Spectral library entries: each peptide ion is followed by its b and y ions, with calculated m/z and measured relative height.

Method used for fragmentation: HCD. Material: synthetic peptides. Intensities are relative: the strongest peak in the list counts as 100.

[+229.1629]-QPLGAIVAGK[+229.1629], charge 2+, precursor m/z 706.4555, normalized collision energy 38
<pre>
* 358.229;100 <b1>
* 376.276;11 <y1>
* 433.297;21 <y2>
* 455.282;5 <b2>
* 504.334;23 <y3>
* 527.845;2 <y9^2+>
* 568.366;5 <b3>
* 603.403;16 <y4>
* 625.387;4 <b4>
* 696.424;8 <b5>
* 716.487;7 <y5>
* 787.524;3 <y6>
* 809.508;6 <b6>
* 844.545;8 <y7>
* 908.577;3 <b7>
* 957.629;2 <y8>
* 979.614;2 <b8>
* 1054.682;23 <y9>
</pre>

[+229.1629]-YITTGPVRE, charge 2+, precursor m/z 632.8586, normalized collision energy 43
<pre>
* 304.162;17 <y2>
* 393.234;100 <b1>
* 506.318;42 <b2>
* 557.304;18 <y5>
* 559.332;9 <b8^2+>
* 607.365;29 <b3>
* 658.352;20 <y6>
* 708.413;21 <b4>
* 759.400;20 <y7>
* 765.434;85 <b5>
* 872.484;30 <y8>
* 961.556;10 <b7>
</pre>

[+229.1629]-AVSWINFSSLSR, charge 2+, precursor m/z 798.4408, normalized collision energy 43
<pre>
* 175.119;100 <y1>
* 262.151;12 <y2>
* 301.207;95 <b1>
* 375.235;6 <y3>
* 400.276;43 <b2>
* 462.267;10 <y4>
* 487.308;56 <b3>
* 549.299;15 <y5>
* 673.387;60 <b4>
* 696.367;6 <y6>
* 786.471;27 <b5>
* 810.410;11 <y7>
* 900.514;33 <b6>
* 923.495;10 <y8>
* 1109.574;7 <y9>
* 1196.606;16 <y10>
* 1295.674;8 <y11>
* 1421.763;9 <b11>
</pre>

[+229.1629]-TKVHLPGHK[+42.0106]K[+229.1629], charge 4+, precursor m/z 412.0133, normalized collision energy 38
<pre>
* 273.694;5 <y2^2+>
* 342.224;47 <y3^2+>
* 348.224;26 <b4^2+>
* 363.224;9 <y7^3+>
* 367.224;4 <b8^3+>
* 370.734;22 <y4^2+>
* 376.276;100 <y1>
* 404.766;19 <b5^2+>
* 419.261;87 <y5^2+>
* 453.292;2 <b6^2+>
* 459.313;70 <b2>
* 475.803;14 <y6^2+>
* 481.803;10 <b7^2+>
* 546.381;69 <y2>
* 550.332;2 <b8^2+>
* 558.381;42 <b3>
* 695.440;11 <b4>
* 740.462;12 <y4>
* 808.524;6 <b5>
* 837.514;22 <y5>
</pre>

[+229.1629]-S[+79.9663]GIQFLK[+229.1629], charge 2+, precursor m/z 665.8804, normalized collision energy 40
<pre>
* 376.276;100 <y1>
* 397.169;24 <b1>
* 454.190;5 <b2>
* 489.360;59 <y2>
* 567.274;13 <b3>
* 636.428;56 <y3>
* 695.333;9 <b4>
* 764.487;36 <y4>
* 842.401;4 <b5>
* 877.571;7 <y5>
* 934.592;20 <y6>
* 955.485;3 <b6>
</pre>

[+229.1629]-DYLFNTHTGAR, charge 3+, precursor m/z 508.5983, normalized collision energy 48
<pre>
* 175.119;29 <y1>
* 246.156;3 <y2>
* 271.146;3 <y5^2+>
* 303.178;16 <y3>
* 345.197;100 <b1>
* 404.225;36 <y4>
* 508.260;92 <b2>
* 541.284;13 <y5>
* 621.345;45 <b3>
* 642.332;5 <y6>
* 756.375;2 <y7>
* 768.413;9 <b4>
* 882.456;4 <b5>
* 903.443;2 <y8>
</pre>

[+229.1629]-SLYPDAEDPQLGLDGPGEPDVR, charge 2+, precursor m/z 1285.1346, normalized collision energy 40
<pre>
* 175.119;22 <y1>
* 274.187;99 <y2>
* 317.202;58 <b1>
* 430.286;71 <b2>
* 486.267;25 <y4>
* 593.350;44 <b3>
* 615.310;2 <y5>
* 672.331;1 <y6>
* 769.384;5 <y7>
* 805.429;28 <b5>
* 826.405;100 <y8>
* 876.466;6 <b6>
* 941.432;3 <y9>
* 1005.509;6 <b7>
* 1111.538;6 <y11>
* 1120.536;22 <b8>
* 1224.622;4 <y12>
* 1345.647;3 <b10>
* 1449.733;37 <y14>
* 1564.760;1 <y15>
* 1764.840;2 <y17>
</pre>

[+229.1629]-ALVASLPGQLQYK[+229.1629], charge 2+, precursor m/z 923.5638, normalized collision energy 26
<pre>
* 301.207;15 <b1>
* 376.276;16 <y1>
* 414.291;26 <b2>
* 513.360;40 <b3>
* 531.811;5 <y7^2+>
* 539.339;14 <y2>
* 584.397;29 <b4>
* 588.353;1 <y8^2+>
* 667.398;11 <y3>
* 671.429;34 <b5>
* 773.464;1 <y12^2+>
* 780.482;8 <y4>
* 784.513;72 <b6>
* 881.566;1 <b7>
* 908.540;3 <y5>
* 938.587;1 <b8>
* 965.562;4 <y6>
* 1062.615;100 <y7>
* 1066.646;5 <b9>
* 1175.699;9 <y8>
* 1179.730;4 <b10>
* 1262.731;15 <y9>
* 1307.788;4 <b11>
* 1333.768;18 <y10>
* 1432.836;7 <y11>
* 1470.852;3 <b12>
* 1545.920;4 <y12>
</pre>

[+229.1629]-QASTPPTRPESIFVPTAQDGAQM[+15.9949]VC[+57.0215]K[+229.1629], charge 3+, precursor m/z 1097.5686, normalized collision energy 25
<pre>
* 358.229;10 <b1>
* 376.276;10 <y1>
* 429.266;5 <b2>
* 534.804;10 <b8^2+>
* 536.306;10 <y2>
* 617.346;15 <b4>
* 647.851;10 <b10^2+>
* 775.879;35 <y12^2+>
* 782.410;5 <y4>
* 821.444;20 <b13^2+>
* 825.413;5 <y13^2+>
* 870.978;90 <b14^2+>
* 910.469;5 <y5>
* 919.504;5 <b15^2+>
* 970.028;5 <b16^2+>
* 1005.547;15 <b17^2+>
* 1038.527;45 <y7>
* 1069.576;15 <b18^2+>
* 1127.089;100 <b19^2+>
* 1153.554;10 <y8>
* 1155.600;5 <b20^2+>
* 1191.119;10 <b21^2+>
* 1255.148;5 <b22^2+>
* 1281.613;5 <y9>
* 1337.680;20 <y22^2+>
* 1431.720;10 <y24^2+>
* 1550.750;20 <y12>
* 1740.948;10 <b14>
</pre>

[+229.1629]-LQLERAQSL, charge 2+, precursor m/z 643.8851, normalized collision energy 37
<pre>
* 132.102;25 <y1>
* 219.134;54 <y2>
* 343.254;95 <b1>
* 347.193;6 <y3>
* 435.274;66 <b5^2+>
* 470.793;16 <b6^2+>
* 471.313;100 <b2>
* 534.822;51 <b7^2+>
* 574.331;51 <y5>
* 578.338;38 <b8^2+>
* 584.397;86 <b3>
* 703.373;24 <y6>
* 713.440;81 <b4>
* 816.457;32 <y7>
* 869.541;5 <b5>
* 940.578;7 <b6>
* 944.516;90 <y8>
</pre>

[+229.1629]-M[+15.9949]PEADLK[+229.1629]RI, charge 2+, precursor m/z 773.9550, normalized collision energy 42
<pre>
* 288.203;10 <y2>
* 377.206;37 <b1>
* 379.776;19 <y4^2+>
* 472.808;14 <y6^2+>
* 585.856;30 <y8^2+>
* 645.461;48 <y3>
* 708.408;5 <b8^2+>
* 758.545;100 <y4>
* 873.572;6 <y5>
* 944.609;28 <y6>
* 1170.704;81 <y8>
</pre>